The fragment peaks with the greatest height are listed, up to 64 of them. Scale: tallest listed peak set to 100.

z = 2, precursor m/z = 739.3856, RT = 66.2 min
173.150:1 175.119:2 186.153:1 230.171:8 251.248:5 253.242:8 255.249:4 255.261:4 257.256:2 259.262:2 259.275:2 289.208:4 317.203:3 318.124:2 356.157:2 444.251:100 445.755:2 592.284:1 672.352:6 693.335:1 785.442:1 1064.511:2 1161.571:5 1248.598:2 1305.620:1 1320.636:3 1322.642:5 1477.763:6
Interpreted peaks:
175.119 y1 +R
592.284 y5
693.335 y6 +T
1064.511 y10
1161.571 y11 +P
317.203 b1 +[+229.1629]-S
672.352 b5
785.442 b6 +I
318.124 y2-NH3
289.208 a1
1477.763 p
230.171 whole tag
Putative peptide: [+229.1629]-SPSGNITGTVC[+57.0215]R
Chance of being right: 99%
PTMs: a TMT 6/10/11-plex tag on the N-terminus and carbamidomethylation on C11; Calculated monoisotopic mass: 1476.7558 Da; Precursor error: +0.6 ppm; Neutral mass: 1476.757 Da; Peptide ends: one end was not made by the enzyme; Stretches of unproven order: S3-N5, G8-C11

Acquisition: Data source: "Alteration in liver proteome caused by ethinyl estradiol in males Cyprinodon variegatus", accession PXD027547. Organism: Cyprinodon variegatus. Recorded for this sample: run type: fraction series; material: liver; sex: male; TMT mix: 5 ethinyl estradiol 100 ng/L pools and 5 solvent control (DMSO) pools; time: 7 days exposure. Digestion protease: trypsin. MS/MS acquired on LTQ Orbitrap Elite.